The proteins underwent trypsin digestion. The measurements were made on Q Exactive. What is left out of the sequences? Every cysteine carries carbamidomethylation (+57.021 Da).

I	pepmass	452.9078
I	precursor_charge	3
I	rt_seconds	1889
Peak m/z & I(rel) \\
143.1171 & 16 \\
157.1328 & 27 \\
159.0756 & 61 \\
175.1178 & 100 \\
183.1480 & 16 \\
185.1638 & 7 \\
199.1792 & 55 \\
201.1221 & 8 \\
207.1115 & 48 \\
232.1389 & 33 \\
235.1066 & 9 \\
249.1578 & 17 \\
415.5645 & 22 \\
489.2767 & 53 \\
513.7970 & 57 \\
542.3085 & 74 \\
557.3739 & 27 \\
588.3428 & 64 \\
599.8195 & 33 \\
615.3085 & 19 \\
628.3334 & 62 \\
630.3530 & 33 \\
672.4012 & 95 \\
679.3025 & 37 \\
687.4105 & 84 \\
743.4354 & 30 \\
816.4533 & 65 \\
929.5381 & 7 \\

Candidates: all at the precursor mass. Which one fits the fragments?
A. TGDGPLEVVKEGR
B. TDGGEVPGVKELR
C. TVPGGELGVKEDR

A; TGDGPLEVVKEGR. Ion types: b and y; matched: 12 for A, 4 for B and 4 for C.

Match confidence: 99%
Labelled peaks: {"175.1178": "y1 +R", "232.1389": "y2 +G", "489.2767": "y4 +KE", "588.3428": "y5 +V", "687.4105": "y6 +V", "816.4533": "y7 +E", "929.5381": "y8 +L", "513.7970": "y9 2+ +P", "542.3085": "y10 2+ +G", "599.8195": "y11 2+ +D", "628.3334": "y12 2+ +G", "159.0756": "b2 +TG"}